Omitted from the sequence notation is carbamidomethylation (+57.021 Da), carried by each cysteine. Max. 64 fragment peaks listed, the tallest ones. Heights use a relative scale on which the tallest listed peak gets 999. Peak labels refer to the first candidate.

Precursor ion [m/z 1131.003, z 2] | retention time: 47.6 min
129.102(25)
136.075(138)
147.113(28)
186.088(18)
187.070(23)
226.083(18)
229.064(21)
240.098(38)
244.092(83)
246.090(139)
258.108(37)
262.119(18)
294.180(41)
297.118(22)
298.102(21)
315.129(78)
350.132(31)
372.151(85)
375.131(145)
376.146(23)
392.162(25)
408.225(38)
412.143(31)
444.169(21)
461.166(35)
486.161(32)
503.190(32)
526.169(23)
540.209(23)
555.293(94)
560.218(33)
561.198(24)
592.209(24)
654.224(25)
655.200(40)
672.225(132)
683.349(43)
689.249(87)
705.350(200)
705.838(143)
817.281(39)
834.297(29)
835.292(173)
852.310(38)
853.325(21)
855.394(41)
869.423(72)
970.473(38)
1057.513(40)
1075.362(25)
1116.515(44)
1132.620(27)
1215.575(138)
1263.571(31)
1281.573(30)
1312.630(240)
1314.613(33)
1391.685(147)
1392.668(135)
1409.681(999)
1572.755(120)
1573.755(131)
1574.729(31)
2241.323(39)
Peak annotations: y1-H2O at 129.102, immonium Y at 136.075, y1 at 147.113, internal QG at 186.088, internal GE at 187.070, internal NE-H2O at 226.083, b2-NH3 at 229.064, internal EQ-H2O at 240.098, internal NE at 244.092, b2 at 246.090, internal EQ at 258.108, internal FN at 262.119, y2 at 294.180, internal EQG-H2O at 297.118, internal EQG at 315.129, internal GEY at 350.132, internal NEQ at 372.151, b3 at 375.131, y3 at 408.225, internal EQGE at 444.169, b4-NH3 at 486.161, b4 at 503.190, y4 at 555.293, b5 at 560.218, b6-NH3 at 672.225, y5 at 683.349, b6 at 689.249, y12++ at 705.350, b7-H2O at 834.297, b7-NH3 at 835.292, b7 at 852.310, y6 at 869.423, y7 at 970.473, y8 at 1057.513, y10 at 1215.575, y11 at 1312.630, y12-H2O at 1391.685, y12-NH3 at 1392.668, y12 at 1409.681, y13 at 1572.755, y13 isotope at 1573.755
Suggested sequence: MNEQGEYPPGTSTWQFNFK
Estimated confidence: very high
Mods: none
Elemental formula: C102H141N25O32S
Theoretical neutral mass: 2259.9895 Da
Backbone bonds with an ion: 16 of 18
Order not fixed by the main ion series: M1-N2, G10-T11

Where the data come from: Biological source: Homo sapiens. Precursors were fragmented using HCD.